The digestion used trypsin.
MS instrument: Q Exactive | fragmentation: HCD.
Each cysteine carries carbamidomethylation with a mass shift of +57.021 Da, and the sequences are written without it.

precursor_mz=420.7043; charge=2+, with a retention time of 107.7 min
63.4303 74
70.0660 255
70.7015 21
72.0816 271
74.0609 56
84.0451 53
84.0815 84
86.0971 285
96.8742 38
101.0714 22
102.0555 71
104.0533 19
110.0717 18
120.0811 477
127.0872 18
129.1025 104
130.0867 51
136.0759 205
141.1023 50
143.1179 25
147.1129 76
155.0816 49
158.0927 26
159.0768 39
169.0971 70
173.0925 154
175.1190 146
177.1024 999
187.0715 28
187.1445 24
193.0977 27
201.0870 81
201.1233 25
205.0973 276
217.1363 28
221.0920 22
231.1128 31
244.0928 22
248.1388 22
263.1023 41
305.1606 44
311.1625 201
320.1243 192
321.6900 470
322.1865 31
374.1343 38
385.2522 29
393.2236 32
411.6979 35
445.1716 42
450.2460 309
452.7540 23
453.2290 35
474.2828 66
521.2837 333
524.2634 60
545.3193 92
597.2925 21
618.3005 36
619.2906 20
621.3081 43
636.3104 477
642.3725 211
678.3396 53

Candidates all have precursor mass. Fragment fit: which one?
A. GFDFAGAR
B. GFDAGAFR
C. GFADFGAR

B: GFDAGAFR.

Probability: 0.99
Peak labels:
- 175.1190: y1
- 322.1865: y2
- 393.2236: y3
- 450.2460: y4
- 521.2837: y5
- 636.3104: y6
- 205.0973: b2
- 320.1243: b3
- 158.0927: y1-17
- 305.1606: y2-17
- 618.3005: y6-18
- 177.1024: a2
- 411.6979: prec-18^2
- 159.0768: DA-28 internal
- 187.0715: DA internal
- 244.0928: DAG internal
- 263.1023: FD internal
- 120.0811: imm F